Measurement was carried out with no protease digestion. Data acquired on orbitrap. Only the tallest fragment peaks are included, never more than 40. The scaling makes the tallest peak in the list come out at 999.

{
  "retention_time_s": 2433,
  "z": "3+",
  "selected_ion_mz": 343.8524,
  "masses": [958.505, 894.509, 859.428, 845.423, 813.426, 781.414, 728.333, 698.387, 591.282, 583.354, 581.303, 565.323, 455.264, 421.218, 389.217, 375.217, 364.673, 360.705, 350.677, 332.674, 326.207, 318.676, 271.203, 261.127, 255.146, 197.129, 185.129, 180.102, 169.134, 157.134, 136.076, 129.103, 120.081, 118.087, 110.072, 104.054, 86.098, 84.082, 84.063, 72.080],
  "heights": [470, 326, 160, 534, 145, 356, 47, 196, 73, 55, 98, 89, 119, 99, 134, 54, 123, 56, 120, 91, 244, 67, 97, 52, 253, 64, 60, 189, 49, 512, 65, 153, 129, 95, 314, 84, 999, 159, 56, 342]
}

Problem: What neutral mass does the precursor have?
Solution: 1028.535 Da [(m/z − 1.00728) × 3].

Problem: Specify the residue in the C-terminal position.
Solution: Residue: valine (V).

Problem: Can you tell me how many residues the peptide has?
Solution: 9 amino acid residues.

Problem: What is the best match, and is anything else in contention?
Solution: {"ALM(+15.99)DKSLHV": "99%"}

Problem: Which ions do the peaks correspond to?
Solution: immonium V 72.080; immonium K-NH3 84.082; immonium L/I 86.098; immonium M 104.054; immonium H 110.072; y1 118.087; a2 157.134; b2 185.129; y2 255.146; internal LM(+15.99) 261.127; y4 455.264; y5 583.354; y6 698.387; y7 845.423; y8-CH4SO 894.509; y8 958.505